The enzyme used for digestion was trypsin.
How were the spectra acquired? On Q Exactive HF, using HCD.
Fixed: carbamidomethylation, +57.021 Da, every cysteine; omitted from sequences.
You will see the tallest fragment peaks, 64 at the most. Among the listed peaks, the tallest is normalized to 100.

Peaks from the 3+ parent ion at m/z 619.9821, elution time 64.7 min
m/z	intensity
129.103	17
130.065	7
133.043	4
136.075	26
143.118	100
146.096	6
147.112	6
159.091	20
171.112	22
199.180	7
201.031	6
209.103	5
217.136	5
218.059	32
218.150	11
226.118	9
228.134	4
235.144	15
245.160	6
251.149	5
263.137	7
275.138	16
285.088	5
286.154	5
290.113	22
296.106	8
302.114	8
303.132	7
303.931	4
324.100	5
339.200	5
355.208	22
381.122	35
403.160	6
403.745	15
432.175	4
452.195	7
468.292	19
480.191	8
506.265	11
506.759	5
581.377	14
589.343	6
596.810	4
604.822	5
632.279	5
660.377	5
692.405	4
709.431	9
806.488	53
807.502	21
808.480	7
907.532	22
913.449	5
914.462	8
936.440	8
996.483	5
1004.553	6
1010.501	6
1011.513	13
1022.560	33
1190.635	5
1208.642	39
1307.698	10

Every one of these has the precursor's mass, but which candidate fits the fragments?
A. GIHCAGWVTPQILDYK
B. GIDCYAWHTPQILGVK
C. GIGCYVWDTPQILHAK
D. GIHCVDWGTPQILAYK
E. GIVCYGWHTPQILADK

GIGCYVWDTPQILHAK, choice C. Matches (b and y ions) = 2 for A, 2 for B, 15 for C, 2 for D and 5 for E.

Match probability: 0.99
Marked peaks: 147.112 is y_1, 218.150 is y_2, 355.208 is y_3, 468.292 is y_4, 581.377 is y_5, 709.431 is y_6, 806.488 is y_7, 403.745 is y_7++, 907.532 is y_8, 1022.560 is y_9, 1208.642 is y_10, 604.822 is y_10++, 1307.698 is y_11, 171.112 is b_2, 228.134 is b_3, 129.103 is y_1-H2O, 692.405 is y_6-NH3, 1004.553 is y_9-H2O, 1190.635 is y_10-H2O, 632.279 is b_6-H2O, 143.118 is a_2, 209.103 is int HA, 218.059 is int GC, 226.118 is int PQ, 235.144 is int YV-CO, 251.149 is int LH, 263.137 is int YV, 286.154 is int VW, 296.106 is int CY-CO, 302.114 is int WD, 324.100 is int CY, 339.200 is int PQI, 381.122 is int GCY, 403.160 is int WDT, 480.191 is int GCYV, 589.343 is int PQILH, 660.377 is int PQILHA, 133.043 is C(cam) immonium, 136.075 is Y immonium, 159.091 is W immonium